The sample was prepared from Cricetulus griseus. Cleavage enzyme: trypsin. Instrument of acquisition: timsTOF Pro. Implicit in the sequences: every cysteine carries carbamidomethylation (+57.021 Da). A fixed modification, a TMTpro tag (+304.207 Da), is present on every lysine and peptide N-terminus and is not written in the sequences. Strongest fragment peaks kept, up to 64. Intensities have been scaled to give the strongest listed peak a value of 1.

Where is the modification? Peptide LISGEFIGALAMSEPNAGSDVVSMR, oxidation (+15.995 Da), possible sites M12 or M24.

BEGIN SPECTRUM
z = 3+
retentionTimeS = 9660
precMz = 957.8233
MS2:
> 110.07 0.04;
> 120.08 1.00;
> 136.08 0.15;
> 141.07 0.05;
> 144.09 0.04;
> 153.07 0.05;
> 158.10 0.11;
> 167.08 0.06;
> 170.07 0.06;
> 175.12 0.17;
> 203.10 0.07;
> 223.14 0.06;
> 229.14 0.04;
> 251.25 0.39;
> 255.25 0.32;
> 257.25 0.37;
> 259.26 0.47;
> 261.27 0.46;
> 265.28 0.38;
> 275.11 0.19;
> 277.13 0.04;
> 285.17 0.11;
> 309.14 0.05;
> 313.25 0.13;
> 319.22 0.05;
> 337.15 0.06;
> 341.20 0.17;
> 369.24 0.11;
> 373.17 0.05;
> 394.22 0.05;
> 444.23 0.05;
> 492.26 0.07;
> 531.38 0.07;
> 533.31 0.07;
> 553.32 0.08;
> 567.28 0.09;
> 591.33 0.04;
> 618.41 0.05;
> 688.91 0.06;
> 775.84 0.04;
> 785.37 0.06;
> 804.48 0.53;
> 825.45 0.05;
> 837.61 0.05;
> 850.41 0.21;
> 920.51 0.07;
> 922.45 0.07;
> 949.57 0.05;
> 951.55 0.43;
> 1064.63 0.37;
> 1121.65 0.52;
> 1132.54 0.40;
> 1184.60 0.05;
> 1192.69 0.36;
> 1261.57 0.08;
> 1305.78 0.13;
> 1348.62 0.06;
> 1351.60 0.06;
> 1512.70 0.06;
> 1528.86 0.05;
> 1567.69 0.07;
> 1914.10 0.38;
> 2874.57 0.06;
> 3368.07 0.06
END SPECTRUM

It is M12, and not M24, that fits y8 at 850.41, y11 at 1132.54 and y12 at 1261.57. It sits on M12: LISGEFIGALAM(+15.99)SEPNAGSDVVSMR.

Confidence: firm
Ions assigned:
120.08 → Imm-F
158.10 → y1-NH3
175.12 → y1
492.26 → y4
531.38 → b2
591.33 → y5
618.41 → b3
804.48 → b5
850.41 → y8
951.55 → b6
1064.63 → b7
1121.65 → b8
1132.54 → y11
1192.69 → b9
1261.57 → y12
1305.78 → b10
1348.62 → y13